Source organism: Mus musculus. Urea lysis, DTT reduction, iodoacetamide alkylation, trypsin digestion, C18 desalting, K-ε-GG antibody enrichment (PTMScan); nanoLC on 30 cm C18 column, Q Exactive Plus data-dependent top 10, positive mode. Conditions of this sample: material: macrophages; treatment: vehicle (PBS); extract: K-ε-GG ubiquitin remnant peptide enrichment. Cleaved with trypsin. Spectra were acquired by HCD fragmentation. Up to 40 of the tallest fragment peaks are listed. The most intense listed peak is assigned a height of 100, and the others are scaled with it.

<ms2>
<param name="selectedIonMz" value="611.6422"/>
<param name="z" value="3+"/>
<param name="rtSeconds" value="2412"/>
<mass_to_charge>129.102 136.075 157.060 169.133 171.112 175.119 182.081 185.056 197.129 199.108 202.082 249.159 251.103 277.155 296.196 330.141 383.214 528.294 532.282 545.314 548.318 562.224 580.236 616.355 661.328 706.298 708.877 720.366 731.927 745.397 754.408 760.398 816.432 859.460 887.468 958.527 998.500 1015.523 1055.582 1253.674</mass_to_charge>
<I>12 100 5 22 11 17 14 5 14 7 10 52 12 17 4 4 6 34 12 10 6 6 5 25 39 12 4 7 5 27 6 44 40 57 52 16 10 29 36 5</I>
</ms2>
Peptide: SNQSYPTPVVVEK[GG]DR 0.99
Molecular formula: C78H125N23O28
Peak assignments: 136.08 imm Y, 169.13 int. PV-28, 171.11 int. PT-28, 175.12 y1, 185.06 b2-17, 197.13 int. PV, 199.11 int. PT, 202.08 b2, 251.10 int. SY, 296.20 int. PVV, 330.14 b3, 528.29 y8(2+), 532.28 y3, 562.22 b5-18, 580.24 b5, 661.33 y4, 708.88 y11(2+), 760.40 y5, 816.43 y13(2+), 859.46 y6, 958.53 y7, 1055.58 y8, 1253.67 y10